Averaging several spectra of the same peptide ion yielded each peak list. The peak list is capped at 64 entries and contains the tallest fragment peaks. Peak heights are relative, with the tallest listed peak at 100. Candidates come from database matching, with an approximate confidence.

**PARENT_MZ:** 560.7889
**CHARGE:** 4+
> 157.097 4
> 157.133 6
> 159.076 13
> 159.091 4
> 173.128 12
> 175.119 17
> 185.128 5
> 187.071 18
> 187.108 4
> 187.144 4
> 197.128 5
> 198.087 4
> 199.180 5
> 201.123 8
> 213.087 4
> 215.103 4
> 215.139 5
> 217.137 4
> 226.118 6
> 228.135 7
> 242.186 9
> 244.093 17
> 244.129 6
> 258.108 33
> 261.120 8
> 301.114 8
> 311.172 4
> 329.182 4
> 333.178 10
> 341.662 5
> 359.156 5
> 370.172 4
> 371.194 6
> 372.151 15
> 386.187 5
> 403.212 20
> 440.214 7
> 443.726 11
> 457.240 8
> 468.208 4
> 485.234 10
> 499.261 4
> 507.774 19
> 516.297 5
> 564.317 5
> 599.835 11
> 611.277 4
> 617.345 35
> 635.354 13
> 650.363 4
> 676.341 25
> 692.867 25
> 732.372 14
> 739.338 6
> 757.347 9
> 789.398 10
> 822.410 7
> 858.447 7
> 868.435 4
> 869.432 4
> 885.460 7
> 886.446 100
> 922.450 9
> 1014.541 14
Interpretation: AGDQIQSGVDAAIKPGN(+0.98)TLPMR (near certain, 99%)
PTMs: deamidation on N17
Monoisotopic mass: 2239.1267 Da
Matched intensity: 78%
Bond coverage: 16 of 21
From protein: Large ribosomal subunit protein uL2 (rplB, P60422)
Organism: Escherichia coli
Residues the ladder does not order: A1-D3, Q6-G8, P20-M21
Fragment ions:
y8: 886.446
y5: 617.345
internal DAA: 258.108
y13^2: 692.867
y3: 403.212
y9^2: 507.774
internal DA: 187.071
b3: 244.093
y1: 175.119
b4: 372.151
y9: 1014.541
y6: 732.372
internal DA-CO: 159.076
y12^2: 635.354
y8^2: 443.726
y11^2: 599.835
b5: 485.234
y7: 789.398
b8: 757.347
internal IK: 242.186
a5: 457.240
internal GDQ: 301.114
internal SGV: 244.129
internal AI-CO: 157.133
b8-H2O: 739.338
internal DAAI: 371.194
internal SGV-H2O: 226.118
y3-NH3: 386.187
y10^2: 564.317
internal TL-H2O: 197.128
internal TL: 215.139
internal SGVD: 359.156
internal AI: 185.128
y4: 516.297
internal VD-CO: 187.108
internal TL-CO: 187.144
internal IQS-H2O: 311.172
internal GV: 157.097
b5-NH3: 468.208
y8-H2O 13C: 869.432
internal IQS: 329.182
y8-H2O: 868.435
internal VD: 215.103

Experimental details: The sample originates from Escherichia coli. Fragmentation was done with HCD.